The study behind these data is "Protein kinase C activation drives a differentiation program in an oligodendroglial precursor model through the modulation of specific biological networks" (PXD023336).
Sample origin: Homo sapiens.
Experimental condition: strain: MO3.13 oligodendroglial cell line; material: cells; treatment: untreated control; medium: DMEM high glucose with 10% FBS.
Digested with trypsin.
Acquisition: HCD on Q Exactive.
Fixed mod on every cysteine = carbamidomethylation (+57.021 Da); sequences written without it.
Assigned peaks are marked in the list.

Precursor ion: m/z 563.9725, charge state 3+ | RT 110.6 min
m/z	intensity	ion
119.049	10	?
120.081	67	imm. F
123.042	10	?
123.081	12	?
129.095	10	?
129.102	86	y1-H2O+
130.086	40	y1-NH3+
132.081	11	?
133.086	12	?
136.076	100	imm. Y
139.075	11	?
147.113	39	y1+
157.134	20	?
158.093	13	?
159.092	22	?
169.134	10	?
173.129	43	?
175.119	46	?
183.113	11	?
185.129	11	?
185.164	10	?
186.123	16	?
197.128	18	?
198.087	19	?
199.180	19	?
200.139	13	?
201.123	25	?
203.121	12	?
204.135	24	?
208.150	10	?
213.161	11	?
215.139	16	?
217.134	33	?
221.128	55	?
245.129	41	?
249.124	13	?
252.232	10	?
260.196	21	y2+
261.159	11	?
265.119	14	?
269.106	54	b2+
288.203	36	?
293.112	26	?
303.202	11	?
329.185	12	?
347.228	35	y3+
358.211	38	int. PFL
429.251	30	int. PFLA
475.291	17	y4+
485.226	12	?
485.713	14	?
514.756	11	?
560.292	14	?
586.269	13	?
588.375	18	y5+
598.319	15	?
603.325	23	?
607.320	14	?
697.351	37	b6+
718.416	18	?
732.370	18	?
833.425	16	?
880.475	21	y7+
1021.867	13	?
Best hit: MHPFLAIYELQSLK
Match probability: 0.99
PTMs: none
Theoretical neutral mass: 1688.8960 Da
Error: -0.2 ppm
Bond coverage: 8 of 13
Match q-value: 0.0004
Source protein: Phospholipase D2 (PLD2, O14939)
Location: 40-53
Precursor neutral mass: 1688.896 Da